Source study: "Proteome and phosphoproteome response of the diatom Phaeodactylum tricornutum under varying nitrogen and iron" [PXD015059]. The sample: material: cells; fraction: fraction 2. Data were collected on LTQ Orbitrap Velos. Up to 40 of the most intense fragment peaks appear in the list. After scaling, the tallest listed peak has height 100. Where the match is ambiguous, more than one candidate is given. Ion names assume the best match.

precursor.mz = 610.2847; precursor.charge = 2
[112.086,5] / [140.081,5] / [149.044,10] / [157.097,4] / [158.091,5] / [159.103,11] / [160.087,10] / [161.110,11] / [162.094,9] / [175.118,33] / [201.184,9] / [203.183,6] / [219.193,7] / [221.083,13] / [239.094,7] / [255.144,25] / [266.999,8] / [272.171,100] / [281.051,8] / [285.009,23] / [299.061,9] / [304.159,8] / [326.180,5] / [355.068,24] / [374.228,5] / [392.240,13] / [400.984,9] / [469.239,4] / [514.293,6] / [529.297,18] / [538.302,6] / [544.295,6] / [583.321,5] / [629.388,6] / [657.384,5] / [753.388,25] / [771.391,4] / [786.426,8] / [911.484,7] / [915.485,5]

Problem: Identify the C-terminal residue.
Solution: R (arginine).

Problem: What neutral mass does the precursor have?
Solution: The calculation (m/z − 1.00728) × 2 returns 1218.555 Da.

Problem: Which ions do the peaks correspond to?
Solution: 175.118 is y1, 272.171 is y2, 514.293 is y4, 392.240 is b1, 158.091 is y1-NH3, 255.144 is y2-NH3, 583.321 is y5-H3PO4, 112.086 is immonium R-NH3

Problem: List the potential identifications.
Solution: (itraq8)-SM(ox)S(ph)IEPR
P(correct): 0.95
Other possibilities: -

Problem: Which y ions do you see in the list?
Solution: y1, y2 and y4.

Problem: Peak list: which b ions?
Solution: b1.

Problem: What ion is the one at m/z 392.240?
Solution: You are looking at b1 at m/z 392.240, which corresponds to the first residue (S), charge 1+.